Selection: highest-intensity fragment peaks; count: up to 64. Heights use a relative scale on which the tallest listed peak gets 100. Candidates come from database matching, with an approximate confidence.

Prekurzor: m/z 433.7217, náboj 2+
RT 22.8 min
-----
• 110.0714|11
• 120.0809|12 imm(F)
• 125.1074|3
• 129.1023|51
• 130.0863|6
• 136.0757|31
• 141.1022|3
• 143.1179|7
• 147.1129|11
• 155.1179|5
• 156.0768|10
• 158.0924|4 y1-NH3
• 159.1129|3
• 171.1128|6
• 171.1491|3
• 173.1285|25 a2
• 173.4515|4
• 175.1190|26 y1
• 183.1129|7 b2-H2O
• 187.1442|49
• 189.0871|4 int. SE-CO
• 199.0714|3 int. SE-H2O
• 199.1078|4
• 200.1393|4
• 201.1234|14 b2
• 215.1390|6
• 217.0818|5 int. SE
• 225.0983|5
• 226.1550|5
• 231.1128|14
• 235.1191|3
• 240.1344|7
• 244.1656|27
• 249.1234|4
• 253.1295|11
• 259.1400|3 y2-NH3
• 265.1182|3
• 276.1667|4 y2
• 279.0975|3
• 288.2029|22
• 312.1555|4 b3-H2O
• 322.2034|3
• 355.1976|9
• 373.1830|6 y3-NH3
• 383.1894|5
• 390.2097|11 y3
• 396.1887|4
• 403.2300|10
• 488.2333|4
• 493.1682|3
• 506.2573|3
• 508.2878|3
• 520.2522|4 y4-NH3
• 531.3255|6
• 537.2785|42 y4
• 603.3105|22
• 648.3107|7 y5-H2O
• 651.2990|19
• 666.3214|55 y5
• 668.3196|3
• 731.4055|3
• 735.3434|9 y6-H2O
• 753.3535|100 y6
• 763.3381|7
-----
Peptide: LSEFNTR
How sure: secure, 99%
PTMs: none
Elemental formula: C37H59N11O13
Calculated mass: 865.4294 Da
Mass error: -0.6 ppm
Intensity explained: 45%
Backbone bonds with an ion: 6 of 6
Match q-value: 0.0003
Protein's organism: Sulfurospirillum multivorans
Neutral mass: 865.429 Da
Stretches of unproven order: none

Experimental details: Species in the dataset: Sulfurospirillum multivorans and Sulfurospirillum cavolei NBRC 109482. The sample: material: cells; extract: crude extract, short SDS gel cleanup. Proteins were proteolysed with trypsin. The instrument in this experiment was Orbitrap Fusion; ions were fragmented by HCD.